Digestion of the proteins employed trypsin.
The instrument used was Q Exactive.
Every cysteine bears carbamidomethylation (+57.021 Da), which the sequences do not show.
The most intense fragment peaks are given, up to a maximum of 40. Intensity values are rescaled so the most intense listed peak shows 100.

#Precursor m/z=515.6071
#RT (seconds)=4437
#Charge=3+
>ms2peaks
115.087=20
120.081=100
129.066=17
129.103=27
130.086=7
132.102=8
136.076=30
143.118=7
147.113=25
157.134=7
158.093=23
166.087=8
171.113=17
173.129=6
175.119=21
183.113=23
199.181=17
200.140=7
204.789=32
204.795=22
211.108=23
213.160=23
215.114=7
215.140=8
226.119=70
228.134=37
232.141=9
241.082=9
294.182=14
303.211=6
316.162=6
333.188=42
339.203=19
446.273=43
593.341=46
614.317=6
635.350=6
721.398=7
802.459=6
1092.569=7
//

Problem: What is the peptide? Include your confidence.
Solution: LNPQLEEQFLTGR
Reliability: 0.99

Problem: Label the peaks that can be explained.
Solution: immonium F (120.081); y1-NH3 (158.093); y1 (175.119); a2 (200.140); b2-NH3 (211.108); y2-NH3 (215.114); int. LT (215.140); int. PQ (226.119); b2 (228.134); y2 (232.141); y3-NH3 (316.162); y3 (333.188); int. PQL (339.203); y4 (446.273); y5 (593.341); y6 (721.398); y9 (1092.569)

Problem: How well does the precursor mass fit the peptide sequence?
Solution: With a calculated m/z of 515.6071, the error comes to 0.0 ppm.

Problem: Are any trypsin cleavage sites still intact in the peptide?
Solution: No missed cleavages.

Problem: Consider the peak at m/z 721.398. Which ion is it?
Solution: The annotation at m/z 721.398 is y6, which stands for the last 6 residues (QFLTGR), charge 1+.